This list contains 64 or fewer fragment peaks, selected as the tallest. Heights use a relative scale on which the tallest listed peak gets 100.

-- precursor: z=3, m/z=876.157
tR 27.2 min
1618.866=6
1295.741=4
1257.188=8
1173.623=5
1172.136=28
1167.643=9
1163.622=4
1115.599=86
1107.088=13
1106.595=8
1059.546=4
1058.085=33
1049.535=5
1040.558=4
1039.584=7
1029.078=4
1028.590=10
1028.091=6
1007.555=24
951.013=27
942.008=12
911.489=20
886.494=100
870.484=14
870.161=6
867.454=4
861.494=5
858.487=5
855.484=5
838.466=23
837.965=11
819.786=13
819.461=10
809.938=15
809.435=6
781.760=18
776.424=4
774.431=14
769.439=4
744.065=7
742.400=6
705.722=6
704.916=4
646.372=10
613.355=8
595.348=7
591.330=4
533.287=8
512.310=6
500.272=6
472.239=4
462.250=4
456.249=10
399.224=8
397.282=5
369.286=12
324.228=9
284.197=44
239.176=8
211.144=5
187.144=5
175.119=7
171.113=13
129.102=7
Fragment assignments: 175.119: y1 +R, 462.250: y4 +GMV, 533.287: y5 +A, 646.372: y6 +I, 774.431: y7 +Q, 911.489: y8 +H, 456.249: y8(2+), 1039.584: y9 +K, 1167.643: y10 +Q, 1295.741: y11 +K, 704.916: y12(2+) +L, 769.439: y13(2+) +E, 837.965: y14(2+) +H, 886.494: y15(2+) +P, 951.013: y16(2+) +E, 1007.555: y17(2+) +L, 1058.085: y18(2+) +T, 1115.599: y19(2+) +D, 1172.136: y20(2+) +I, 781.760: y20(3+), 1257.188: y22(2+) +GL, 838.466: y22(3+), 171.113: b2 +IG, 284.197: b3 +L, 397.282: b4 +I, 512.310: b5 +D, 613.355: b6 +T, 855.484: b8 +LE, 858.487: b15(2+), 942.008: y16-H2O(2+), 1106.595: y19-H2O(2+), 1107.088: y19-NH3(2+), 1163.622: y20-NH3(2+), 595.348: b6-H2O, 369.286: a4, 870.484: p-NH3(3+), 399.224: int. GLID
What it could be: {"IGLIDTLEPHELKQKHQIAGMVR": "99%"}
Theoretical neutral mass: 2625.4425 Da; Intensity explained: 78%; Backbone bonds with an ion: 20 of 22; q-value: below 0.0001; Source protein: DNA polymerase III subunit alpha (Amuc_0374, B2UNA1); Location: 996-1018; Protein's organism: Akkermansia muciniphila

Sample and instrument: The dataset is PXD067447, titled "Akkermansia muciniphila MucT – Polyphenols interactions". Sample: Akkermansia muciniphila ATCC BAA-835. Experimental condition: strain: MucT (ATCC BAA-835); material: cells; medium: basal medium; treatment: vehicle control; time: 12 h. Proteins were digested with trypsin. Spectra were acquired by HCD fragmentation; the instrument was Orbitrap Exploris 480.